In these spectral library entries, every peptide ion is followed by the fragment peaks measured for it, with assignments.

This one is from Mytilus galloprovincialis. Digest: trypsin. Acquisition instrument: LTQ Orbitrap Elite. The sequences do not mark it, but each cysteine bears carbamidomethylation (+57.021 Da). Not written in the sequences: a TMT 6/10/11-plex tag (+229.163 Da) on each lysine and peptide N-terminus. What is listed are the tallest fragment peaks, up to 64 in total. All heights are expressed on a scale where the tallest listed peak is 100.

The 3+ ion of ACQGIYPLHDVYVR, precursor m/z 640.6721
110.071	33 "Imm-H"
119.049	3
136.076	60 "Imm-Y"
143.118	2
175.119	17 "y1"
183.149	6
187.108	3
230.170	13 "whole tag"
235.144	6 "internal VY-CO"
251.150	4 "internal LH"
251.247	8
253.093	21 "internal HD"
253.254	20
255.248	11
255.261	9
257.161	6 "y2-NH3"
257.255	8
259.261	7
259.274	6
261.269	8
263.139	3 "internal VY"
273.212	6 "a1"
274.187	3 "y2"
279.145	2
301.207	9 "b1"
318.233	3
334.150	3
348.203	3 "internal PLH"
352.162	9 "internal HDV"
365.239	2
366.177	6 "internal LHD"
370.229	2
378.167	3 "internal DVY"
393.232	3
394.172	3
420.224	3 "y3-NH3"
433.243	6 "a2"
437.249	4 "y3"
461.238	18 "b2"
463.230	13 "internal PLHD"
465.245	6 "internal LHDV"
478.264	21
515.225	7 "internal HDVY"
534.303	3
536.319	31 "y4"
548.324	4
561.301	12 "a3"
589.296	23 "b3"
618.323	12 "a4"
634.318	3 "y5-NH3"
645.319	3
646.318	100 "b4"
651.345	31 "y5"
663.351	4
725.361	6 "internal PLHDVY"
731.407	36 "a5"
758.413	3
759.402	33 "b5"
788.405	30 "y6"
894.471	7 "a6"
901.490	11 "y7"
922.466	13 "b6"
998.539	30 "y8"
1161.600	5 "y9"
Match confidence: 99%

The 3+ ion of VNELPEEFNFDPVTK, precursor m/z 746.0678
100.179	10
108.145	10
120.081	77 "Imm-F"
136.076	57
154.632	11
155.082	15
169.134	14
172.580	10
175.119	19
199.108	12
219.134	84
227.102	22
230.170	93 "whole tag"
251.247	52
253.254	94
255.248	53
255.261	60
257.255	49
257.267	19
259.261	49
261.269	43
261.988	10
310.665	10
320.677	10
329.239	17 "b1"
329.553	10
345.199	11
347.701	11
356.146	10 "internal PEE"
376.275	23 "y1"
383.193	21
402.219	20
425.215	18
464.578	11
477.322	69 "y2"
490.395	11
511.283	32
539.277	67
544.328	39 "a3"
560.363	10
572.325	100 "b3"
576.393	32 "y3"
604.388	11
606.609	12
652.363	17
673.445	72 "y4"
685.407	61 "b4"
711.507	13
772.350	12
783.819	12
807.397	55
818.266	13
838.267	19
874.706	12
911.504	16 "b6"
998.414	14
1003.969	16
1122.740	15
1126.976	21
1212.986	15
1315.309	18
1331.852	14
1679.931	21
1968.175	18
Match confidence: 99%

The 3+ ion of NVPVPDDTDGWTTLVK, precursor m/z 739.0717
110.071	7
120.080	10
132.080	10
136.075	11
159.091	91 "Imm-W"
195.172	7
205.446	7
206.139	7
213.087	9 "internal PD"
224.754	8
230.170	60 "whole tag"
251.247	60
253.254	69
255.248	83
255.260	56
257.255	26
259.261	21
259.274	20
261.268	34
284.529	8
298.176	9
316.218	10 "a1"
328.114	19 "internal PDD"
344.214	31 "b1"
361.763	9
376.276	65 "y1"
415.285	43 "a2"
429.599	7
443.179	8
443.281	79 "b2"
461.537	7
475.344	50 "y2"
485.172	8
540.334	12 "b3"
544.186	8 "internal PDDTD"
569.974	9
588.429	33 "y3"
605.177	7
611.405	25 "a4"
623.855	8
639.402	100 "b4"
689.475	14 "y4"
718.202	11
730.498	7
754.490	8
774.624	10
790.517	17 "y5"
797.330	9
801.588	8
849.845	9
851.480	9 "b6"
1021.773	10
1060.931	12
1175.452	10
1239.594	17 "b10"
1413.031	12
1477.651	14
1604.973	12
1632.281	13
1849.246	16
1876.188	14
1929.567	14
1953.893	14
1978.457	15
Match confidence: 99%

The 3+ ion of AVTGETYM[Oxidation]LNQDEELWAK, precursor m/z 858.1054
110.071	17
110.754	13
136.076	68 "Imm-Y"
230.170	88 "whole tag"
243.109	16
253.242	41
253.254	79
257.255	52
259.262	58
259.274	31
261.268	79
276.166	31
285.148	13
301.208	25 "b1"
336.909	14
376.275	69 "y1"
397.277	12
413.431	15
414.355	13
447.313	57 "y2"
485.567	13
511.575	16
558.348	14 "b4"
568.765	14
569.287	67
571.358	13
586.407	13
594.568	13
595.186	14
609.316	13
629.887	15
633.392	64 "y3"
659.392	20 "a5"
670.479	13
686.242	21
687.386	47 "b5"
728.382	14
746.477	27 "y4"
770.424	42 "b6-H2O"
788.434	100 "b6"
790.171	17
829.958	15
861.706	15
923.501	18 "a7"
933.486	15 "b7-H2O"
951.500	54 "b7"
1048.148	22
1071.331	18
1098.521	36
1101.058	17
1106.285	21
1149.854	23
1157.552	18
1179.155	18
1237.706	16
1249.851	17
1267.445	18
1305.537	23
1398.361	17
1695.932	22
1736.605	19
1856.135	21
1884.736	19
1967.651	22
Match confidence: 99%

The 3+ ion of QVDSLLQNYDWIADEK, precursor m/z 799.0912
101.070	17 "Imm-Q"
108.759	24
114.722	18
120.081	43
123.843	14
131.805	15
133.508	15
136.075	20 "Imm-Y"
140.011	17
148.491	16
159.091	58 "Imm-W"
171.862	17
173.771	20
181.314	20
181.996	15
187.278	15
188.935	18
201.123	17
206.137	19
224.130	20
224.650	21
227.950	16
228.133	16
230.170	74 "whole tag"
242.149	28
251.248	56
253.241	42
253.254	59
255.248	94
257.255	45
261.268	54
265.220	18
277.334	18
358.229	34 "b1"
373.958	17
376.276	28 "y1"
424.536	17
435.749	20
441.257	20
468.094	17
497.445	19
548.567	21
564.690	20
572.323	61 "b3"
573.397	21
582.430	21
620.342	41 "y3"
631.357	22 "a4"
659.353	58 "b4"
691.378	60 "y4"
720.367	21
744.447	26 "a5"
772.440	100 "b5"
804.463	37 "y5"
836.382	32
885.523	55 "b6"
895.381	29
898.009	23
918.263	26
1013.566	26 "b7"
1514.763	32
1595.614	33
1605.138	31
1709.946	31
Match confidence: 99%

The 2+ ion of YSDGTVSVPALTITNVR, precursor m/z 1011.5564
141.102	7 "internal PA-CO"
158.092	6 "y1-NH3"
169.097	26 "internal PA"
173.150	8
175.119	41 "y1"
186.153	11
187.144	5 "internal LT-CO"
215.139	5 "internal LT"
216.098	6 "internal TN"
230.170	100 "whole tag"
251.247	74
253.242	64
253.254	64
255.248	89
255.261	52
257.255	34
259.262	26
259.274	21
261.269	23
274.187	7 "y2"
282.181	19 "internal PAL"
365.218	23
365.238	23 "a1"
371.203	10 "y3-NH3"
383.229	21 "internal VSVP"
388.230	8 "y3"
393.233	27 "b1"
452.271	6 "a2"
478.303	8
480.264	13 "b2"
489.278	9 "y4"
523.307	8
595.292	52 "b3"
602.359	5 "y5"
652.315	13 "b4"
703.410	7 "y6"
725.366	19 "a5"
753.361	41 "b5"
810.471	6
816.491	5 "y7"
824.434	8 "a6"
852.431	28 "b6"
911.465	8 "a7"
921.449	25 "b7-H2O"
939.461	50 "b7"
967.552	10 "y9-NH3"
984.583	49 "y9"
1020.523	16 "b8-H2O"
1021.513	5
1038.530	33 "b8"
1083.649	11 "y10"
1170.683	24 "y11"
1206.611	7 "b10"
1269.749	9 "y12"
1383.803	8
1384.786	5
1427.814	51 "y14"
1429.808	5
1542.833	7 "y15"
1629.885	24 "y16"
1792.918	10
1822.925	6
1864.969	9
1866.987	52
Match confidence: 99%